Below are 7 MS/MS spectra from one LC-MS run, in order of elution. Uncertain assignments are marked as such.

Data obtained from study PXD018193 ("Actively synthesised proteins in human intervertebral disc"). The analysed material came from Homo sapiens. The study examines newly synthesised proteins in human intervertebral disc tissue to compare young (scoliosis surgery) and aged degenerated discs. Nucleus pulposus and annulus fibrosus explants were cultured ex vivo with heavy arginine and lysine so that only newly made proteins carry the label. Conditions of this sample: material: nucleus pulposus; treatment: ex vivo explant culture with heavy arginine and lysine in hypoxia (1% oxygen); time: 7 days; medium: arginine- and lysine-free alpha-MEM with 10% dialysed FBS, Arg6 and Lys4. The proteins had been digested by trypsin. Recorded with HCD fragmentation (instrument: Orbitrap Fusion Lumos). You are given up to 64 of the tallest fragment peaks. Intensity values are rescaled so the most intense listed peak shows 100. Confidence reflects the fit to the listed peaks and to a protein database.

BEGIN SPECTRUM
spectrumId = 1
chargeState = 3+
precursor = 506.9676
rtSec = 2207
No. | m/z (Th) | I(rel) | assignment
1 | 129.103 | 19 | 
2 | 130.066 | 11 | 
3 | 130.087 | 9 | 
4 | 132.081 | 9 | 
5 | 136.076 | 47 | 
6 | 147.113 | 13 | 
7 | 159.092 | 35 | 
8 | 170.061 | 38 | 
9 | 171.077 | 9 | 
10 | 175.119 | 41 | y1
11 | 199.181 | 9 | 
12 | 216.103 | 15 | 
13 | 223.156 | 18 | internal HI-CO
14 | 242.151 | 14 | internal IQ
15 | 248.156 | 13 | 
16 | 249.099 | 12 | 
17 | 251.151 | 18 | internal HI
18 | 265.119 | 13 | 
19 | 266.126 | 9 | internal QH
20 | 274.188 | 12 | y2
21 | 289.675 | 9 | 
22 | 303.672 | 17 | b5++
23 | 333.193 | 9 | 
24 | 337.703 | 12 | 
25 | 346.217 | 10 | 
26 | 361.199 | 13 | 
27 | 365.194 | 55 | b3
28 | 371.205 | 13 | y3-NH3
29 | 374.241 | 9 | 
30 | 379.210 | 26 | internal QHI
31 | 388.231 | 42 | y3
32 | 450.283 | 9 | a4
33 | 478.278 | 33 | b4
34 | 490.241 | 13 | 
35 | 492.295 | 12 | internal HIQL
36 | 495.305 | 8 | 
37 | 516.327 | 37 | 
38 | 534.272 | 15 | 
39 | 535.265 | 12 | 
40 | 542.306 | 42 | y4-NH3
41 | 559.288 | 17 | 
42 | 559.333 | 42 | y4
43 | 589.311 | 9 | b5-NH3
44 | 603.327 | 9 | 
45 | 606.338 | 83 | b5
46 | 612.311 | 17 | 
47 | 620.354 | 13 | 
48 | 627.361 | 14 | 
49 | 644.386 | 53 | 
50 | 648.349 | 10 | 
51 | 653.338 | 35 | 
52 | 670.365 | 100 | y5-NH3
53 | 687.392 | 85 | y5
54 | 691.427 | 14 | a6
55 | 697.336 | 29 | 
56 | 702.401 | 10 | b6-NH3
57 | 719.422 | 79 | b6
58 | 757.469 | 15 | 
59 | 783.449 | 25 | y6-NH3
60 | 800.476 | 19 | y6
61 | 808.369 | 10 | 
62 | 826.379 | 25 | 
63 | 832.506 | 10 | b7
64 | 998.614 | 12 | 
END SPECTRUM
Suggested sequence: VQHIQLLQK[Carbamyl]NVR
How sure: probable
Cleavages seen: 9 of 11
Residues whose order the peaks leave open: V1-H3

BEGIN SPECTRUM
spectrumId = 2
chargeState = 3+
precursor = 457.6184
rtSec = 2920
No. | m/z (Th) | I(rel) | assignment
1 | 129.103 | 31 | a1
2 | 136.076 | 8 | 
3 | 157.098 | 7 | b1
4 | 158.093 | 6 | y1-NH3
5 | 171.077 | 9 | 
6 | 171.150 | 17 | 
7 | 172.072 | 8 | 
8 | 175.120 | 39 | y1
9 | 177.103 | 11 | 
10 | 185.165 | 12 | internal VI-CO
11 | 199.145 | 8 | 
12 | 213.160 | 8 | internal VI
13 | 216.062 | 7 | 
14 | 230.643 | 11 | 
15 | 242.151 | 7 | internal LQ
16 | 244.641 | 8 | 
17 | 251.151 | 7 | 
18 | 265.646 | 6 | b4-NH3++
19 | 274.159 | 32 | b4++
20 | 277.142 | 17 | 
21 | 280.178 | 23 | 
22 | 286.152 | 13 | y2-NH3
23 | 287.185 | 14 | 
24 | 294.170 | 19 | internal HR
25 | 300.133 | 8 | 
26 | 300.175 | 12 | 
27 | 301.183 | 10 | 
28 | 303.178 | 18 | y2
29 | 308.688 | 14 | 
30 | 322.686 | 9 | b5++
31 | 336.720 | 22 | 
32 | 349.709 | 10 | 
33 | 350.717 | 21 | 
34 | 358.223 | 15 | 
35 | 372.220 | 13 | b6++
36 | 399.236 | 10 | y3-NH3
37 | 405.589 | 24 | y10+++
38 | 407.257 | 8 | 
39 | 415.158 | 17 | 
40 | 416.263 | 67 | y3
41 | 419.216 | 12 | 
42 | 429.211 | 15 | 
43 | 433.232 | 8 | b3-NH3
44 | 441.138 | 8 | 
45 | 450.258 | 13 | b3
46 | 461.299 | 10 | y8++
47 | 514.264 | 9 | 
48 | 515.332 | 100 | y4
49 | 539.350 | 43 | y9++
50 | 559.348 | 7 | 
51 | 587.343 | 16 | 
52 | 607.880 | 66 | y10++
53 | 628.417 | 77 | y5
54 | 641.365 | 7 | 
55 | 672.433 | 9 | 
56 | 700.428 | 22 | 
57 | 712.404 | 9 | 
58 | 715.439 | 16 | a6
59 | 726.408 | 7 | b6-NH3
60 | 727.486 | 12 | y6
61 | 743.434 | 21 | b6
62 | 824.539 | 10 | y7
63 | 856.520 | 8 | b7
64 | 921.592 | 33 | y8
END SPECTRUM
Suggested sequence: [Carbamyl]-LHRPPVIVLQR
How sure: probable
Cleavages seen: 10 of 10
Residues whose order the peaks leave open: none

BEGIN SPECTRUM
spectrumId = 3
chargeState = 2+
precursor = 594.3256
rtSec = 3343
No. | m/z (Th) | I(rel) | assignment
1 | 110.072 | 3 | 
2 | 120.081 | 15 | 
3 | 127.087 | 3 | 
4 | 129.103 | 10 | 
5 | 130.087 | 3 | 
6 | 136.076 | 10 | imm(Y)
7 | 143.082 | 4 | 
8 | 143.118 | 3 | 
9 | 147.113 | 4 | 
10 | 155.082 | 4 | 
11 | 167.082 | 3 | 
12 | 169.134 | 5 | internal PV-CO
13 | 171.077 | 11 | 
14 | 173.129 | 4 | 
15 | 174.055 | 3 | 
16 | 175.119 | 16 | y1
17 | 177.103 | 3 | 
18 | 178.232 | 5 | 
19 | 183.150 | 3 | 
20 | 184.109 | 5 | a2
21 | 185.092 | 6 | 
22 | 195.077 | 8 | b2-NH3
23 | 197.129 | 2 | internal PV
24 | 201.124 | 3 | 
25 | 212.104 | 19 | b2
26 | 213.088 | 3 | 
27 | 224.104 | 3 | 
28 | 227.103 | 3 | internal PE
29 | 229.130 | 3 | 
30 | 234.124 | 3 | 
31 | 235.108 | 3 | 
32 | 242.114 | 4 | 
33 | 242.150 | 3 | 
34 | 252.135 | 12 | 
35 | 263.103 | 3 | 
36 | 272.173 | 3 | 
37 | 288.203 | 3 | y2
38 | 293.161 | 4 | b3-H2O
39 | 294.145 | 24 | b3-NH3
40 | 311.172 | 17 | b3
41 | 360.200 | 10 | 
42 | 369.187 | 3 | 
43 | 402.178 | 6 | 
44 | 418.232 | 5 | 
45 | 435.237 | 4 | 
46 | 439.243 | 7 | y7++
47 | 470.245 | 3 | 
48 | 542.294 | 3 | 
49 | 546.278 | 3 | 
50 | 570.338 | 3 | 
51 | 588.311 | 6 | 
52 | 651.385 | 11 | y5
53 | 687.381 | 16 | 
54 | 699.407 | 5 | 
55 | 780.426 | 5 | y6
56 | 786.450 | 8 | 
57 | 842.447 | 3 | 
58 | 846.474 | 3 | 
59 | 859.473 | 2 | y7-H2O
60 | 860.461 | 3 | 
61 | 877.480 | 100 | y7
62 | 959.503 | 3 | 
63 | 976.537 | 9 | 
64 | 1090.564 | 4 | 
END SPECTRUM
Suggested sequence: NPVPESYLIR
How sure: confident
Cleavages seen: 6 of 9
Residues whose order the peaks leave open: N1-P2, S6-L8

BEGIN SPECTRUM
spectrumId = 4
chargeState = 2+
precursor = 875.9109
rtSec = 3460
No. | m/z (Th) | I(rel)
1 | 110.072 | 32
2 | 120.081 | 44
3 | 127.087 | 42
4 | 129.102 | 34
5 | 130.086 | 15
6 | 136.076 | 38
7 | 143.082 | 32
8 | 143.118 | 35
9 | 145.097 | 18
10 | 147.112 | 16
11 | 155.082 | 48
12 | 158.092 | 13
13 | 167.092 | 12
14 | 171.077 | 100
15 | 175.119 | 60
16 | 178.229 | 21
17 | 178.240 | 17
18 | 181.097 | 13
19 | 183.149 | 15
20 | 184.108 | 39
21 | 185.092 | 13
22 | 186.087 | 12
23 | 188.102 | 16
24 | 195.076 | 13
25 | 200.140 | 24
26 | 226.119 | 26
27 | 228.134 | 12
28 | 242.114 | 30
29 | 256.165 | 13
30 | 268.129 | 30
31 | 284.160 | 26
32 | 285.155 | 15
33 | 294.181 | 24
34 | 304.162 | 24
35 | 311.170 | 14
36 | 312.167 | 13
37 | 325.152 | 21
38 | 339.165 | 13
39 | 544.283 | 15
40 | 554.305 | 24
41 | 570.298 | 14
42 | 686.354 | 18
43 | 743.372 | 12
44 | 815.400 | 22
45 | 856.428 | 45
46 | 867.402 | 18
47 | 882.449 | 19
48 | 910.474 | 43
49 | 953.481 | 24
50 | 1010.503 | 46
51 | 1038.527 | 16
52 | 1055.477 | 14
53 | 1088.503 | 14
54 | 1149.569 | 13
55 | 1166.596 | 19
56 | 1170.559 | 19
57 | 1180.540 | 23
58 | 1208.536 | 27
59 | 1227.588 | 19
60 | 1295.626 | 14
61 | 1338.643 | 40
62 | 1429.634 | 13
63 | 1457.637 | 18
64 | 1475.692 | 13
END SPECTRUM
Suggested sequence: no peptide assigned

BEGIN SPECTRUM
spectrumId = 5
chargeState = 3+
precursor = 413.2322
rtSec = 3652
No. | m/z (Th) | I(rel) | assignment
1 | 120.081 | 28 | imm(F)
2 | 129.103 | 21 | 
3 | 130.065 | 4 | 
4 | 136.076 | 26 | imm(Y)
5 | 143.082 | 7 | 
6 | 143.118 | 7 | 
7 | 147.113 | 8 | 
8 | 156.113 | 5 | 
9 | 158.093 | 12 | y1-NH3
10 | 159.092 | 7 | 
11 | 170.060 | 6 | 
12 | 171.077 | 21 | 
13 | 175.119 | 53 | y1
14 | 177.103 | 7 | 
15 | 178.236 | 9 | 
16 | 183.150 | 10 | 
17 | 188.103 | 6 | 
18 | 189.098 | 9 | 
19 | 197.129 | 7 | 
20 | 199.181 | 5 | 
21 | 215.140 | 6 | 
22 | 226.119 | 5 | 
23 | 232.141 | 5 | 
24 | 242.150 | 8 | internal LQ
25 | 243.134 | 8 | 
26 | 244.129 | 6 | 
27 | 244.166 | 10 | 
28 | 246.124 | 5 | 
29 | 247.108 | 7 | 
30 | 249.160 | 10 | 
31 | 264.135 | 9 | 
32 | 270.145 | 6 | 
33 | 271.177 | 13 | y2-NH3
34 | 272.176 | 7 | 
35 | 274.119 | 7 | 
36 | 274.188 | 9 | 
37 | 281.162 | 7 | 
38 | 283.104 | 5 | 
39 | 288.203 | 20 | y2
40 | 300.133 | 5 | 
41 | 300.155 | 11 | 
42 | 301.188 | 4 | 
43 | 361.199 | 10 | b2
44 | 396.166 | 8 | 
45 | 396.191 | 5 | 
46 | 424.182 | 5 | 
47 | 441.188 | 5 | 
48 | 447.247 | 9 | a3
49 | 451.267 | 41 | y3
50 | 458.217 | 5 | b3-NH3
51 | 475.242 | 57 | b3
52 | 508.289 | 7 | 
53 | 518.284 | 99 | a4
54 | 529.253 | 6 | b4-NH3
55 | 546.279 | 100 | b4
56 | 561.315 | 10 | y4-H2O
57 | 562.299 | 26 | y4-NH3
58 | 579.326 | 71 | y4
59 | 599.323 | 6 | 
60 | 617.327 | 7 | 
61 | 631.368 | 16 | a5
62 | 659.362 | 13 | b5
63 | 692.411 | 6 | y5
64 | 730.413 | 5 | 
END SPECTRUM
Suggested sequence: [Carbamidomethyl]-RFNALQYLR
How sure: likely

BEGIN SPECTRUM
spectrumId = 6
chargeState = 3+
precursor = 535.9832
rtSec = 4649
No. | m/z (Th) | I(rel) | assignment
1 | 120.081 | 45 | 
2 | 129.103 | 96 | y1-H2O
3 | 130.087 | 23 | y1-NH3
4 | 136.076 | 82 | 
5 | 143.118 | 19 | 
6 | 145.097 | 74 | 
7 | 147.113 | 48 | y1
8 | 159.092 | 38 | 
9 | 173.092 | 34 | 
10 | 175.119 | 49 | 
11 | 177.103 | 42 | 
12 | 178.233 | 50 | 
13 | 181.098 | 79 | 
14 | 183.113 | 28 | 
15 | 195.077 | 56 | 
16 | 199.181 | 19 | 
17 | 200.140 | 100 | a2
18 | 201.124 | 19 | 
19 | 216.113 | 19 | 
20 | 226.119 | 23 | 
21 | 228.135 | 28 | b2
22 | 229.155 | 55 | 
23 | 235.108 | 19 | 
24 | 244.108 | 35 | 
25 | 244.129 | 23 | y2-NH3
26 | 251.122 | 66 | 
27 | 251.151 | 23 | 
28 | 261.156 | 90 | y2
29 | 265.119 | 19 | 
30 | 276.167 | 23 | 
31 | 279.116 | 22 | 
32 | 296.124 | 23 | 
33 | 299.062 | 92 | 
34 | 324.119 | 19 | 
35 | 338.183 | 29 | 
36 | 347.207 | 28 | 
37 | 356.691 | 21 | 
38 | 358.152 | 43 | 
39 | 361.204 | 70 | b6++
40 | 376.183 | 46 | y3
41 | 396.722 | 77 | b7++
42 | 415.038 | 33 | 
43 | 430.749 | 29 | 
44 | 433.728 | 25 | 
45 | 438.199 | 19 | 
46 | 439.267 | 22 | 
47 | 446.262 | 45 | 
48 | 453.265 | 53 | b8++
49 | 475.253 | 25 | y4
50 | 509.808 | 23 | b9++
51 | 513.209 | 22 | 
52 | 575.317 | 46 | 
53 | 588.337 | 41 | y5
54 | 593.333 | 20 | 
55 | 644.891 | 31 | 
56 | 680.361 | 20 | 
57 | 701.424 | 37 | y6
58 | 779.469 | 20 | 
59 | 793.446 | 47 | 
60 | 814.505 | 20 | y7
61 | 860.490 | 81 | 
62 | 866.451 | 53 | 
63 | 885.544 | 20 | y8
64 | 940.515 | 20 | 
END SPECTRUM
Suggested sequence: NLKN[Deamidated]LHALILVN[Deamidated]NK
How sure: probable
Competing matches: N[Deamidated]LKNLHALILVN[Deamidated]NK, unlikely
Cleavages seen: 9 of 13
Residues whose order the peaks leave open: N1-L2, K3-H6

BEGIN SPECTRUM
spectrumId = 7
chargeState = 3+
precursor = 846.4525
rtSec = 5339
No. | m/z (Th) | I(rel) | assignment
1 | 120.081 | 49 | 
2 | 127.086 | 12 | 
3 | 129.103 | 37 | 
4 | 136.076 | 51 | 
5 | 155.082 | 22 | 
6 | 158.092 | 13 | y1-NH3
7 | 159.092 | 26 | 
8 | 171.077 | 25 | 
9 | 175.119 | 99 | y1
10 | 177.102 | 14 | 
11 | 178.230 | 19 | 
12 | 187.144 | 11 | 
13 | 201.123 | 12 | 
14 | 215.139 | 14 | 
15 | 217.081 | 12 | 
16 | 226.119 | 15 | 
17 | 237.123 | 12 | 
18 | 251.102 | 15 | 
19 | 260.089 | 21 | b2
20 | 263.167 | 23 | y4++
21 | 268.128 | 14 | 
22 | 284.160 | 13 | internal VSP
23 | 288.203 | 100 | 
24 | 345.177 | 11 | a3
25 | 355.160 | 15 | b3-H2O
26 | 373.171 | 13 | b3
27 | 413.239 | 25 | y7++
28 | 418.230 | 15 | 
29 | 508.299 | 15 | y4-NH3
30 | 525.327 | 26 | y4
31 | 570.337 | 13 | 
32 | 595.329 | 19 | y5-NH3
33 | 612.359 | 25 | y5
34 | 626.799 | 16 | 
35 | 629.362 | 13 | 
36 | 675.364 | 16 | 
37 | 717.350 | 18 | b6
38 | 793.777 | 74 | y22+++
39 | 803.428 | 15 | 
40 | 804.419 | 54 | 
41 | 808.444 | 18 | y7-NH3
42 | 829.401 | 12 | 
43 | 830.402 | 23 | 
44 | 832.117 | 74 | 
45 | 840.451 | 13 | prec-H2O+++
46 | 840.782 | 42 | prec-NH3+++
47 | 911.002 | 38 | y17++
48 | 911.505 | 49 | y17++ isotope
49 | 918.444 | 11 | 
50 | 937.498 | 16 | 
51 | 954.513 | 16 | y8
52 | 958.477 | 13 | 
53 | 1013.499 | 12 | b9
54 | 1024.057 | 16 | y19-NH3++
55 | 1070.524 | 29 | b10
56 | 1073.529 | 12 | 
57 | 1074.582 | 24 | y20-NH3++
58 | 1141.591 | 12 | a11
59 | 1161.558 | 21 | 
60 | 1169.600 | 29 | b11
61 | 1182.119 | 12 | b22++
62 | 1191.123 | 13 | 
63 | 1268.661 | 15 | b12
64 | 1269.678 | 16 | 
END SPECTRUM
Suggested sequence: [Carbamyl]-DTLTSRPAQGVVTTLENVSPPRR
How sure: unlikely